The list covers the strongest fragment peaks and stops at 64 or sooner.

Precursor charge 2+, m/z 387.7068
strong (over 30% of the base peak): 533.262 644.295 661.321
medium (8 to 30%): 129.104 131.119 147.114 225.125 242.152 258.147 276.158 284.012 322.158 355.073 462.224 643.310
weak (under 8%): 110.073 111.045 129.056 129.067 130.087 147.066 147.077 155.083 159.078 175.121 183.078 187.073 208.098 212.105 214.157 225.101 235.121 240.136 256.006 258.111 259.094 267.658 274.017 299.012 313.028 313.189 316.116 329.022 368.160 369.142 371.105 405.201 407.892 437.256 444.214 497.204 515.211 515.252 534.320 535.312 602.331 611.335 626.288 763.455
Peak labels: int AG (129.067); y1-18 (129.104); y1-17 (130.087); y1 (147.114); int GE-28 (159.078); int GE (187.073); a2 (214.157); b2-17 (225.125); b2 (242.152); int AGE (258.111); y2-18 (258.147); int EE (259.094); y2 (276.158); b3 (313.189); int GEE (316.116); y6-18(2+) (322.158); y3 (405.201); y4-18 (444.214); y4 (462.224); y5-18 (515.252); y5 (533.262); y6-18 (643.310); y6-17 (644.295); y6 (661.321)
Top hit: IQAGEEK
Reliability: confident, 99%
Modified residues: none
Formula: C32H55N9O13
Error: +9.2 ppm
Cleavages seen: 6 of 6
From protein: Long-chain fatty acid transport protein 4 (SLC27A4, Q6P1M0)
Observed mass: 773.399 Da
Stretches of unproven order: none

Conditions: The sample was taken from Homo sapiens. Peptides were produced with trypsin as the protease. The experiment used HCD for fragmentation.